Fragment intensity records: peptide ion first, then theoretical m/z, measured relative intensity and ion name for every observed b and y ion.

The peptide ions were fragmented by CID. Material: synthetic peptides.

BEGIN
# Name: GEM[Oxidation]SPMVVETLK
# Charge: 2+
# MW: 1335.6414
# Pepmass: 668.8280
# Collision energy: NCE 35
187.071;1 [b2]
260.197;3 [y2]
334.107;9 [b3]
361.245;11 [y3]
410.236;1 [y7^2]
421.139;14 [b4]
458.762;2 [y8^2]
490.287;33 [y4]
502.278;1 [y9^2]
518.192;2 [b5]
575.796;100 [y10^2]
589.356;36 [y5]
640.317;13 [y11^2]
649.232;6 [b6]
688.424;9 [y6]
748.300;23 [b7]
819.464;5 [y7]
847.369;26 [b8]
916.517;80 [y8]
976.411;10 [b9]
1003.549;51 [y9]
1077.459;4 [b10]
1150.585;11 [y10]
1190.543;10 [b11]
END

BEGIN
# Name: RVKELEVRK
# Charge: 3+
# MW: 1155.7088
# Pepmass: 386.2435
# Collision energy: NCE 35
128.592;2 [b2^2]
147.113;24 [y1]
152.111;1 [y2^2]
256.177;20 [b2]
257.161;28 [b4^2]
266.166;5 [y4^2]
303.214;12 [y2]
313.703;44 [b5^2]
322.708;100 [y5^2]
378.224;85 [b6^2]
387.229;1 [y6^2]
402.282;49 [y3]
451.277;19 [y7^2]
505.809;58 [b8^2]
513.314;73 [b4]
531.325;50 [y4]
626.398;8 [b5]
644.409;25 [y5]
755.441;12 [b6]
773.452;2 [y6]
901.547;1 [y7]
END

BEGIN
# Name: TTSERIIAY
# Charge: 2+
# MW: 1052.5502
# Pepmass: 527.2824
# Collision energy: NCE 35
182.081;39 [y1]
203.103;10 [b2]
253.118;57 [y2]
318.197;1 [y5^2]
344.685;1 [b6^2]
366.202;7 [y3]
401.227;4 [b7^2]
419.177;13 [b4]
426.235;2 [y7^2]
436.745;28 [b8^2]
476.759;1 [y8^2]
479.286;2 [y4]
575.278;3 [b5]
635.388;2 [y5]
688.362;14 [b6]
764.430;3 [y6]
801.446;100 [b7]
851.462;35 [y7]
872.484;67 [b8]
952.510;1 [y8]
END

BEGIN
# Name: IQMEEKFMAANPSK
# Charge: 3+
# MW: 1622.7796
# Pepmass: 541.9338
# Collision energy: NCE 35
166.102;1 [y3^2]
223.124;1 [y4^2]
234.145;1 [y2]
242.150;11 [b2]
294.161;1 [y6^2]
331.198;2 [y3]
359.681;2 [y7^2]
373.190;2 [b3]
380.189;1 [b6^2]
433.215;1 [y8^2]
445.241;3 [y4]
453.723;2 [b7^2]
497.263;3 [y9^2]
502.233;2 [b4]
516.278;6 [y5]
519.243;5 [b8^2]
554.762;1 [b9^2]
561.784;5 [y10^2]
587.315;11 [y6]
590.280;1 [b10^2]
626.306;8 [y11^2]
631.276;3 [b5]
691.826;100 [y12^2]
695.828;1 [b12^2]
718.355;8 [y7]
739.344;1 [b13^2]
755.855;8 [y13^2]
759.371;4 [b6]
865.424;1 [y8]
906.439;2 [b7]
993.519;1 [y9]
1037.479;1 [b8]
1108.517;1 [b9]
1122.561;1 [y10]
1179.554;1 [b10]
1251.604;1 [y11]
END

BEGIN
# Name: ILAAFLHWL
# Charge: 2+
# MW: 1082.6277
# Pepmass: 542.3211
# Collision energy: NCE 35
227.175;17 [b2]
284.666;1 [y4^2]
298.213;17 [b3]
318.181;2 [y2]
358.200;6 [y5^2]
369.250;5 [b4]
429.237;100 [y7^2]
455.240;16 [y3]
476.774;33 [b8^2]
485.779;17 [y8^2]
516.318;11 [b5]
568.324;11 [y4]
629.402;6 [b6]
715.393;15 [y5]
766.461;5 [b7]
786.430;9 [y6]
857.467;50 [y7]
952.540;7 [b8]
970.551;3 [y8]
END

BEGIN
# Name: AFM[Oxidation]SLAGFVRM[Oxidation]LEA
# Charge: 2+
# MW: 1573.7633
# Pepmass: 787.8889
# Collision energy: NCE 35
332.182;1 [y3]
366.148;1 [b3]
441.231;1 [y7^2]
453.180;1 [b4]
479.217;1 [y4]
505.260;1 [y9^2]
566.264;5 [b5]
605.318;1 [y11^2]
622.302;17 [b11^2]
635.318;14 [y5]
637.301;7 [b6]
678.836;23 [y12^2]
678.844;23 [b12^2]
694.323;5 [b7]
734.387;18 [y6]
743.365;100 [b13^2]
752.370;2 [y13^2]
841.391;4 [b8]
881.455;3 [y7]
938.476;16 [y8]
940.460;10 [b9]
1009.514;14 [y9]
1096.561;5 [b10]
1122.598;1 [y10]
1209.630;2 [y11]
1243.596;3 [b11]
1356.665;8 [y12]
1356.680;8 [b12]
END

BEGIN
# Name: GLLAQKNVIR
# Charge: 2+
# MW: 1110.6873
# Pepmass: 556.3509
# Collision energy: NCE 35
171.113;4 [b2]
175.119;9 [y1]
284.197;24 [b3]
288.203;9 [y2]
315.208;1 [y5^2]
355.234;15 [b4]
363.219;1 [b7^2]
379.238;3 [y6^2]
387.271;7 [y3]
412.753;1 [b8^2]
414.756;44 [y7^2]
469.295;1 [b9^2]
471.298;100 [y8^2]
483.293;9 [b5]
501.314;52 [y4]
527.840;12 [y9^2]
611.388;3 [b6]
629.409;58 [y5]
725.430;5 [b7]
757.468;60 [y6]
824.499;9 [b8]
828.505;59 [y7]
937.583;17 [b9]
941.589;12 [y8]
END

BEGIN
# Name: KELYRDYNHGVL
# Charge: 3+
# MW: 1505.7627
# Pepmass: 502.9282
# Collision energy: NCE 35
213.129;2 [y4^2]
231.170;7 [y2]
258.145;2 [b2]
270.150;1 [y5^2]
288.192;2 [y3]
345.700;3 [b5^2]
351.682;1 [y6^2]
371.229;2 [b3]
403.214;9 [b6^2]
409.196;1 [y7^2]
425.251;6 [y4]
487.246;6 [y8^2]
534.292;1 [b4]
539.294;1 [y5]
541.767;5 [b8^2]
568.778;7 [y9^2]
610.296;63 [b9^2]
625.320;57 [y10^2]
638.807;79 [b10^2]
688.341;94 [b11^2]
689.841;100 [y11^2]
690.393;88 [b5]
702.357;4 [y6]
805.420;1 [b6]
817.384;1 [y7]
968.484;1 [b7]
973.485;1 [y8]
1082.526;1 [b8]
1136.548;1 [y9]
END